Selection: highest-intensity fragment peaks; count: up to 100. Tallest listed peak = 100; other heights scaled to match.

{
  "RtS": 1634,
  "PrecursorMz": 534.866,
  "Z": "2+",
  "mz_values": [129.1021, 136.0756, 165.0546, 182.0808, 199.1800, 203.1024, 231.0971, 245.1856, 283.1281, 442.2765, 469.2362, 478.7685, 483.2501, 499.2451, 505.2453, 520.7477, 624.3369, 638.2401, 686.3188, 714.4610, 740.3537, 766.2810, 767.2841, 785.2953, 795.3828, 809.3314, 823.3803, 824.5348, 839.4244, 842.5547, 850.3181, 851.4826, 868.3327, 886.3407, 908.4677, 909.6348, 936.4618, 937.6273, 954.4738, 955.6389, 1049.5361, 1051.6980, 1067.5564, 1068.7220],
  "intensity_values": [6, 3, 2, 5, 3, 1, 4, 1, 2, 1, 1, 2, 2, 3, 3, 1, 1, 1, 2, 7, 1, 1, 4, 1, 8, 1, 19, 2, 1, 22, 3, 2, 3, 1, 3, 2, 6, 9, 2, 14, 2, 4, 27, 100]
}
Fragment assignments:
- y2 +IL, 245.1856
- y6, 714.4610
- y7 +K, 842.5547
- y8 +L, 955.6389
- b8, 937.6273
- a2, 199.1800
- a8, 909.6348
- precursor, 1068.7220
Sequence: ILKNKRAIL
Assignment confidence: almost certain
Monoisotopic mass: 1067.7179 Da; Intensity explained: 54%; Bond coverage: 5 of 8; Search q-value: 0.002; Protein: Major centromere autoantigen B (CENPB, P07199)

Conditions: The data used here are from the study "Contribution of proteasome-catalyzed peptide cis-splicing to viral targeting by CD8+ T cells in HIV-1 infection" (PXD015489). The specimen is from Homo sapiens. Sample details: strain: C8166; material: T cell line cells; treatment: uninfected; extract: HLA class I-bound peptides (W6/32 immunoprecipitation). No enzymatic digestion preceded the measurement of these peptides. The peptides were measured on Orbitrap Fusion Lumos.